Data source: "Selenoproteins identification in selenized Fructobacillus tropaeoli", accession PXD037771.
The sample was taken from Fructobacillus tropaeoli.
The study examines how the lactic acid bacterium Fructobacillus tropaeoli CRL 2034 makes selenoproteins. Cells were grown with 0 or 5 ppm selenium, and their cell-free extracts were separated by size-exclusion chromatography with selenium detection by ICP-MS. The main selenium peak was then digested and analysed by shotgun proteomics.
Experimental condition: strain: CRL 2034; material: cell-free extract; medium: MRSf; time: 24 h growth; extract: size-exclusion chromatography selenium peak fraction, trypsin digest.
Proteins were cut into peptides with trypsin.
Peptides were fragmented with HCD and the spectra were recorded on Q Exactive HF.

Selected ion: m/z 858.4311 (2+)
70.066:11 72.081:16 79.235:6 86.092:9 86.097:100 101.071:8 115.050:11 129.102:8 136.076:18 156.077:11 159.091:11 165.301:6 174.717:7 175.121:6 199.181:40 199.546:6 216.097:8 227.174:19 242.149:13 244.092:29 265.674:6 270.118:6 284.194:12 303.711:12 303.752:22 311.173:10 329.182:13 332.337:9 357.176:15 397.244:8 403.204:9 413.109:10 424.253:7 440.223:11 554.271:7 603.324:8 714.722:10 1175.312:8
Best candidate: GGEIQLTDAIDSLNNR, 90%
Elemental formula: C70H118N22O28
Monoisotopic mass: 1714.8486 Da
Explained intensity: 39%
Cleavages seen: 6 of 15
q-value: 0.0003
From protein: UTP--glucose-1-phosphate uridylyltransferase (galU, A0A3F3H6T5)
Observed mass: 1714.848 Da
Peak identities:
70.066 11 ?
72.081 16 ?
79.235 6 ?
86.092 9 ?
86.097 100 L/I immonium
101.071 8 Q immonium
115.050 11 b2
129.102 8 ?
136.076 18 ?
156.077 11 ?
159.091 11 ?
165.301 6 ?
174.717 7 ?
175.121 6 y1
199.181 40 ?
199.546 6 ?
216.097 8 a3
227.174 19 ?
242.149 13 ?
244.092 29 b3
265.674 6 ?
270.118 6 ?
284.194 12 ?
303.711 12 ?
303.752 22 ?
311.173 10 ?
329.182 13 a4
332.337 9 ?
357.176 15 b4
397.244 8 ?
403.204 9 y3
413.109 10 ?
424.253 7 ?
440.223 11 ?
554.271 7 ?
603.324 8 y5
714.722 10 ?
1175.312 8 ?